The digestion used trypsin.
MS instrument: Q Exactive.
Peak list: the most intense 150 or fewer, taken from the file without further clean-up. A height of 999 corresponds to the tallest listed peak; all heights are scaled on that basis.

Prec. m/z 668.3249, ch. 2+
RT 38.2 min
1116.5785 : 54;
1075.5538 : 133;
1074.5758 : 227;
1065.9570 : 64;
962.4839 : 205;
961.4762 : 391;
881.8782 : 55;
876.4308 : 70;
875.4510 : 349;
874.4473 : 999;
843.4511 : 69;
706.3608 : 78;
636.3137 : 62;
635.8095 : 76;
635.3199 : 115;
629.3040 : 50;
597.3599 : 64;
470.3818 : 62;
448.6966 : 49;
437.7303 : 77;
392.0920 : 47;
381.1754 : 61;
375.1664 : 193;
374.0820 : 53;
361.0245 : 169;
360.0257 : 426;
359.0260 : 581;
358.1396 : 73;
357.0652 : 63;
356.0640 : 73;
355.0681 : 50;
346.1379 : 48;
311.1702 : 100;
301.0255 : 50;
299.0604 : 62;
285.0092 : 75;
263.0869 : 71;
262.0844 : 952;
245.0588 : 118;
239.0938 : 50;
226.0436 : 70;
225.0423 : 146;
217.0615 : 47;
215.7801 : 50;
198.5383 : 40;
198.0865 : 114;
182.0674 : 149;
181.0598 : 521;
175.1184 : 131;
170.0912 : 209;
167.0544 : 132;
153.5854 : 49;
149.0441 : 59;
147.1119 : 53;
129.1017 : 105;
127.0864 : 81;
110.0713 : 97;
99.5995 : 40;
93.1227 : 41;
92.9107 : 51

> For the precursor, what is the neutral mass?
First m/z − 1.00728, then × 2: 1334.635 Da.

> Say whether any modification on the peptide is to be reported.
Yes. On the peptide: oxidation on M2.

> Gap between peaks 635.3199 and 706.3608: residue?
Gap: 71.0409 | Match: alanine (A) | Residue mass: 71.0371

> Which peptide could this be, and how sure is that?
NM(ox)LSPAANFQAR (high, 99%)

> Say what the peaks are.
175.1184 is y1; 198.0865 is b2-CH4SO; 245.0588 is b2-NH3; 262.0844 is b2; 263.0869 is b2 13C; 311.1702 is b3-CH4SO; 358.1396 is b3-NH3; 375.1664 is b3; 437.7303 is y8++; 629.3040 is internal-PAANFQ; 635.3199 is y5; 706.3608 is y6; 874.4473 is y8; 875.4510 is y8 13C; 961.4762 is y9; 962.4839 is y9 13C; 1074.5758 is y10

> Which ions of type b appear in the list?
b2 and b3.

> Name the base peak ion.
The peak at m/z 874.4473 belongs to y8, i.e. the last 8 residues (PAANFQAR), charge 1+.